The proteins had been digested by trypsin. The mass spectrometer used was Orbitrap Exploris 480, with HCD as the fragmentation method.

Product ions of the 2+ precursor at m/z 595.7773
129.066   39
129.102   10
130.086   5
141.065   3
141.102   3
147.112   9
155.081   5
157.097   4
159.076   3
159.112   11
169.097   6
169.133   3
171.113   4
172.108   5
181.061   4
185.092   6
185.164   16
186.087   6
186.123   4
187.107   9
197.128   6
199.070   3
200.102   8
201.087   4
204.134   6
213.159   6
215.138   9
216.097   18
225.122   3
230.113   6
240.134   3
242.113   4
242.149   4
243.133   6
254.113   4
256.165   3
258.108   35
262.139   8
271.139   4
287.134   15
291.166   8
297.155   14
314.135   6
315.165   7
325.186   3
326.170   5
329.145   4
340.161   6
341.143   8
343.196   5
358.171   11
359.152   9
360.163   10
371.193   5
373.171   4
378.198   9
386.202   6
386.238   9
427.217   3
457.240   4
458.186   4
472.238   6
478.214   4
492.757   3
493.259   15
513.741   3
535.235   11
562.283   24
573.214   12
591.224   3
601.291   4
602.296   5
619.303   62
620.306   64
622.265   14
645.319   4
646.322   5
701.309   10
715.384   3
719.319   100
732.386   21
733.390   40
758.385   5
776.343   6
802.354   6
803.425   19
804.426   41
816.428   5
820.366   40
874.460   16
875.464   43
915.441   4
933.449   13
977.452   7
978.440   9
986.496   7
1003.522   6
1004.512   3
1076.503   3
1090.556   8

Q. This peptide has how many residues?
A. 12 residues.

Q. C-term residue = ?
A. Lysine, symbol K.

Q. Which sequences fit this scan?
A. GAELTPSGSEDK, confident

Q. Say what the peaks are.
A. 719.319 (y7), 820.366 (y8), 129.066 (b2), 258.108 (b3), 622.265 (y6), 933.449 (y9), 573.214 (int. PSGSED), 535.235 (y5), 701.309 (y7-H2O), 360.163 (y7++), 129.102 (y1-H2O), 147.112 (y1), 262.139 (y2), 230.113 (a3), 472.238 (b5), 802.354 (y8-H2O), 130.086 (y1-NH3), 371.193 (b4), 343.196 (a4), 478.214 (y4), 242.113 (int. PSG), 329.145 (int. PSGS), 458.186 (int. PSGSE), 915.441 (y9-H2O), 373.171 (y3-H2O)

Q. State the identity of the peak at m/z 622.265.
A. m/z: 622.265 | Ion: y6 | Description: the last 6 residues (SGSEDK), charge 1+

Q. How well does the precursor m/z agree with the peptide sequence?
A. Since the calculated m/z is 595.7804, the error works out to -5.2 ppm.